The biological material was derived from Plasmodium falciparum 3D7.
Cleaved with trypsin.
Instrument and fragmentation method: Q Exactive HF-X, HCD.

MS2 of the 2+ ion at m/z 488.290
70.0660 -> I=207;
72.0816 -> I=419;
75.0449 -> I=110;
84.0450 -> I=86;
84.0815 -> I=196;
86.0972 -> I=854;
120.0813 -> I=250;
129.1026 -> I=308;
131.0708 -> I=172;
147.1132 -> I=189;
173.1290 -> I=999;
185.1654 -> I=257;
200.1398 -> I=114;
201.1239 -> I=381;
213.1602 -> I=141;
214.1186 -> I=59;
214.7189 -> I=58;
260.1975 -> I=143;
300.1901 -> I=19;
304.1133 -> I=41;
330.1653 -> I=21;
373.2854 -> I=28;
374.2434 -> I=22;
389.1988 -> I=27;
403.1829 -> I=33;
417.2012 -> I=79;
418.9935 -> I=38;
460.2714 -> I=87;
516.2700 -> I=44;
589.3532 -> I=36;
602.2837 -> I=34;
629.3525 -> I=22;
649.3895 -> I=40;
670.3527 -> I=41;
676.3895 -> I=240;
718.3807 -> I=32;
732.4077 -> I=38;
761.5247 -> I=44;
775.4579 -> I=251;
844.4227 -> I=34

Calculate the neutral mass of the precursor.
Taking the proton mass 1.00728 off the m/z and then multiplying by 2 gives 974.565 Da.

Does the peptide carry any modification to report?
Nope.

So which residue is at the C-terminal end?
K = lysine.

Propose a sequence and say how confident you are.
SLVSSEIIK
Confidence: 99%

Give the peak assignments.
173.13,a2
86.10,imm. L/I
72.08,imm. V
201.12,b2
129.10,y1-H2O
185.17,LV-CO internal
775.46,y7
676.39,y6
84.08,imm. K-NH3
147.11,y1
260.20,y2
213.16,LV internal
84.05,imm. E-H2O
417.20,SSEI internal
304.11,SSE internal
589.35,y5
403.18,VSSE internal
373.29,y3
330.17,SEI internal
300.19,b3

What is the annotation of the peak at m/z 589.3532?
The m/z 589.3532 peak is y5, meaning the last 5 residues (SEIIK), charge 1+.

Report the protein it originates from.
E1 ubiquitin-activating enzyme (PF3D7_1225800, Q8I5F9), residues 582 to 590.

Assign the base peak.
At m/z 173.1290: a2, corresponding to the first 2 residues (SL), charge 1+, minus CO.